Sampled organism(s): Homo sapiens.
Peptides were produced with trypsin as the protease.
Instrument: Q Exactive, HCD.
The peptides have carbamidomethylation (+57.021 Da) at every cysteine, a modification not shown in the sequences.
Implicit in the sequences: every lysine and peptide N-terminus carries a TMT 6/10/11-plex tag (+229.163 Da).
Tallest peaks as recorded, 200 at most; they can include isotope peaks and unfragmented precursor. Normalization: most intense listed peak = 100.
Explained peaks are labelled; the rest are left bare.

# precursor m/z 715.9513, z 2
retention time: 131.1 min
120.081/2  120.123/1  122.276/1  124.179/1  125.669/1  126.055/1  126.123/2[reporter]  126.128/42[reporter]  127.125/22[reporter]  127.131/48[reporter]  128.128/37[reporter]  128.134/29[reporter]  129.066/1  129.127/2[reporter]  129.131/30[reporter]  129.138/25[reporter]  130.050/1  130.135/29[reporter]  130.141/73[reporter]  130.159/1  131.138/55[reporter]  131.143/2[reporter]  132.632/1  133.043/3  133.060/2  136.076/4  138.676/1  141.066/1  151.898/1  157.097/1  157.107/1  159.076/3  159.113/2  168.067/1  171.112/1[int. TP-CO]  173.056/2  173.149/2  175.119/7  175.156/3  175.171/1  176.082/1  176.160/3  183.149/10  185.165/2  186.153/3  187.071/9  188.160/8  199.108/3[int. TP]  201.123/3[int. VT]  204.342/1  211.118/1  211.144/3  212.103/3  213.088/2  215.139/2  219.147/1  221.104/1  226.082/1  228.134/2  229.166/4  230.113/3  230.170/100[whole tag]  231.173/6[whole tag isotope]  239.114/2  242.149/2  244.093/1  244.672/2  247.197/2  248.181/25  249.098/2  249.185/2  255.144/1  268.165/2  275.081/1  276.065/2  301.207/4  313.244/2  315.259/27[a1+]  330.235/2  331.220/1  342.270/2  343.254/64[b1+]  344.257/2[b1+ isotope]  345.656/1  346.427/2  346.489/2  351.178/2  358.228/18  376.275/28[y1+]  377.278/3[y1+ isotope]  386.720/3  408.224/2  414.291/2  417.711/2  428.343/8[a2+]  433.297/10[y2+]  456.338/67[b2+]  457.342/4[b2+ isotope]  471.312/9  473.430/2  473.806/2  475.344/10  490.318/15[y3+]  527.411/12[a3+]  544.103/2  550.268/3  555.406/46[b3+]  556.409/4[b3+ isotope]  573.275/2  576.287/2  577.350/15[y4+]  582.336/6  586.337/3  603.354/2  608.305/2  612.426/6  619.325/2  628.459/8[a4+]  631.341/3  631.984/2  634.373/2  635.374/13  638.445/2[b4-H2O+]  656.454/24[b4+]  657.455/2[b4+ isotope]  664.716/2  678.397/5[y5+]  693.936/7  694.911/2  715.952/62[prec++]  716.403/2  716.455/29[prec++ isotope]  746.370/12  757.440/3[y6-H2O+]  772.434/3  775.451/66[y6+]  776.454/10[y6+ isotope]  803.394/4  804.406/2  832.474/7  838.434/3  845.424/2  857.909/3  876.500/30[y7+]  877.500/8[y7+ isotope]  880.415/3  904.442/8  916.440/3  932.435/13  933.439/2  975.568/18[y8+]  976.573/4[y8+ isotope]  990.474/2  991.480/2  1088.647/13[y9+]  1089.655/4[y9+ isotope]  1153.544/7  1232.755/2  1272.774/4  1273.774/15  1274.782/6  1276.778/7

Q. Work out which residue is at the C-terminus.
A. Residue: lysine (K).

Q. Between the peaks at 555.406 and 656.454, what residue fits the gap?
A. It works out to 101.048, which fits threonine (T) (residue mass 101.048).

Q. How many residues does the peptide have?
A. Number of residues: 10.

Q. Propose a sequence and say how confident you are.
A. LLVTPTSGGK (0.99)

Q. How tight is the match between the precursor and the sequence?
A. m/z calculated: 715.9528. Resulting error: -2.1 ppm.

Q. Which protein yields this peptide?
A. Collagen alpha-1(XIV) chain (COL14A1, Q05707), residues 62 to 71.

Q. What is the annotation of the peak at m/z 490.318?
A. The annotation at m/z 490.318 is y3+, which stands for the last 3 residues (GGK), charge 1+.

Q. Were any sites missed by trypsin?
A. The peptide contains none.